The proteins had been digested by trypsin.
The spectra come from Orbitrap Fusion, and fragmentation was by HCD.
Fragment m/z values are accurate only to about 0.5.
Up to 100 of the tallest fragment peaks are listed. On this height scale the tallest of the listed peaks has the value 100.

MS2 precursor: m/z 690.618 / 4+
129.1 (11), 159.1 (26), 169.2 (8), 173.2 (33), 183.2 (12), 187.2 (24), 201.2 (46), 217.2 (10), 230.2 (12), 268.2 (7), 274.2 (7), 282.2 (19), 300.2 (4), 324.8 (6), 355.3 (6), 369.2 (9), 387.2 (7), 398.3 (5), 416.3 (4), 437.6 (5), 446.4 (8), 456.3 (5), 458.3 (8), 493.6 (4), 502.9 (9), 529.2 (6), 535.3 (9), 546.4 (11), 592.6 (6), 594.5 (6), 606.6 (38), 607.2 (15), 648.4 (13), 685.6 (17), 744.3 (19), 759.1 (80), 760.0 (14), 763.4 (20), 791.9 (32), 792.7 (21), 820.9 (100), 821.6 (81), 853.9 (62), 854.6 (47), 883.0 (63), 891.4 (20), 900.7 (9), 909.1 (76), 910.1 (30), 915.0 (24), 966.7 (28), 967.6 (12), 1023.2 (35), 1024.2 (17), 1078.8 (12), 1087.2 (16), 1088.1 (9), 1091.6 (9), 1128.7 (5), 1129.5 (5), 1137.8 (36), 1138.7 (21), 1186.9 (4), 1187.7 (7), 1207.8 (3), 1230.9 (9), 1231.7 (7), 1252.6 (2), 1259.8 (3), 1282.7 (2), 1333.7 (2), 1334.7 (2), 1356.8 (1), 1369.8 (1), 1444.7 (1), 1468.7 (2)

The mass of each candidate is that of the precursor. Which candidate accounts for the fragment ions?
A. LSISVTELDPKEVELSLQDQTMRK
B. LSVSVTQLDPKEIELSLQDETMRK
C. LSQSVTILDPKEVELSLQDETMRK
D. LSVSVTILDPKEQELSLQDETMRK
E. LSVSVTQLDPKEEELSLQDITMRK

Best fit: E
Totals of matched b and y ions: 8 for A, 19 for B, 7 for C, 17 for D and 28 for E.

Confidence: high
Peak labels: 535.3 = y4 | 268.2 = y4++ | 648.4 = y5 +I | 324.8 = y5++ | 763.4 = y6 +D | 891.4 = y7 +Q | 446.4 = y7++ | 502.9 = y8++ +L | 1091.6 = y9 +S | 546.4 = y9++ | 1333.7 = y11 +EL | 909.1 = y15++ | 606.6 = y15+++ | 966.7 = y16++ +D | 1023.2 = y17++ +L | 1087.2 = y18++ +Q | 1137.8 = y19++ +T | 759.1 = y19+++ | 791.9 = y20+++ +V | 1230.9 = y21++ +S | 820.9 = y21+++ | 853.9 = y22+++ +V | 883.0 = y23+++ +S | 201.2 = b2 +LS | 300.2 = b3 +V | 387.2 = b4 +S | 129.1 = y1-H2O | 416.3 = y3-H2O | 1128.7 = y19-H2O++ | 183.2 = b2-H2O | 282.2 = b3-H2O | 369.2 = b4-H2O | 173.2 = a2 | 458.3 = a5 | 1334.7 = y11 isotope